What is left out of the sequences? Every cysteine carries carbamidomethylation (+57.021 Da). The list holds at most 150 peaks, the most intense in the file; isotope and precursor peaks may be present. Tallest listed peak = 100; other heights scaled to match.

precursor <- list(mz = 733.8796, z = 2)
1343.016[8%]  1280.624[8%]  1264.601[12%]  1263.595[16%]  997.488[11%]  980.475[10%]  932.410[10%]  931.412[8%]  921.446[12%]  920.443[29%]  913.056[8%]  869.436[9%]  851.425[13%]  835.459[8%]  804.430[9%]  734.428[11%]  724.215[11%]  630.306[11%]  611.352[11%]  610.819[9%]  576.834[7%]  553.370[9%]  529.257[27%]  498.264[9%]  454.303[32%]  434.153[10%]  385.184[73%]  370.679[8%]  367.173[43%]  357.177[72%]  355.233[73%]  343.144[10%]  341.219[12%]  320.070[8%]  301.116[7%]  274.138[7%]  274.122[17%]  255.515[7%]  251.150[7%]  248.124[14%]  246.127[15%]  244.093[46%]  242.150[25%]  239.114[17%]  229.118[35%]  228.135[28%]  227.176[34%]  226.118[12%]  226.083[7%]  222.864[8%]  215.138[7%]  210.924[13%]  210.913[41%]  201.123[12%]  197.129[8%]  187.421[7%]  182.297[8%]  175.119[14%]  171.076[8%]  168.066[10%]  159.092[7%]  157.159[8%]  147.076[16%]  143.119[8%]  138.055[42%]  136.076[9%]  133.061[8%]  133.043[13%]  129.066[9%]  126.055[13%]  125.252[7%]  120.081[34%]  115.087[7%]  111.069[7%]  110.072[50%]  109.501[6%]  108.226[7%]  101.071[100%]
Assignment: IDQLQEELLHTQ (confidence 0.99)
Modifications: none
Formula: C63H103N17O23
Calculated monoisotopic mass: 1465.7413 Da
Intensity explained: 36%
Bonds covered: 9 of 11
Protein match: Dynamin-like GTPase OPA1, mitochondrial (OPA1, O60313)
Species: Homo sapiens
Observed mass: 1465.745 Da
Termini: one end was not made by the enzyme
Annotation: 147.076 -> y1, 248.124 -> y2, 385.184 -> y3, 498.264 -> y4, 611.352 -> y5, 869.436 -> y7, 997.488 -> y8, 229.118 -> b2, 357.177 -> b3, 129.066 -> y1-18, 367.173 -> y3-18, 851.425 -> y7-18, 980.475 -> y8-17, 610.819 -> y10-18^2, 201.123 -> a2, 101.071 -> Q immonium, 110.072 -> H immonium

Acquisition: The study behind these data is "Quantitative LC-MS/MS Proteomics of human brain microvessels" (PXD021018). Sampled organism(s): Homo sapiens. Sample details: material: brain microvessels; extract: tryptic peptides (FASP). For digestion, trypsin was used. Which instrument and fragmentation? Q Exactive HF and HCD.